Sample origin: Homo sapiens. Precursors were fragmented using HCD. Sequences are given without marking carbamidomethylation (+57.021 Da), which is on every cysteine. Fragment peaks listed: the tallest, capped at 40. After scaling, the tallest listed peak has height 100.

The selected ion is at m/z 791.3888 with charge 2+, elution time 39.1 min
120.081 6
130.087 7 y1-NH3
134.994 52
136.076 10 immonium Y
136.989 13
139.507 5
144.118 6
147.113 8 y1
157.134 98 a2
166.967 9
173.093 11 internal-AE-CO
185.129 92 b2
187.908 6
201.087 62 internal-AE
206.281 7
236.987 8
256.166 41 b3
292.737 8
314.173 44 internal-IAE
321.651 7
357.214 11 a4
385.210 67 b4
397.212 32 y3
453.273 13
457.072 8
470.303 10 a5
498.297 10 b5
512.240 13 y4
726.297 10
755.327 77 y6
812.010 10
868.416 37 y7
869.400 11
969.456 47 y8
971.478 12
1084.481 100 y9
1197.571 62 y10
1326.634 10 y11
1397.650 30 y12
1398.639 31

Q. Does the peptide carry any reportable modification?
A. The answer is no.

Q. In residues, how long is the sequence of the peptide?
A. It contains 14 residues.

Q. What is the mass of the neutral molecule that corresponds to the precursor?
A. 1580.763 Da, where the mass equals 2 times (m/z − 1.00728).

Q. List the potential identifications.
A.
1. AIAELDTLNEDSYK, 0.99

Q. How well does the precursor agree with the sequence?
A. That is an error of +3.8 ppm, since the calculated m/z is 791.3858.

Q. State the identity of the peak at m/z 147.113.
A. m/z 147.113 is identified as y1, representing the last residue (K), charge 1+.

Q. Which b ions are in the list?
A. b2, b3, b4 and b5.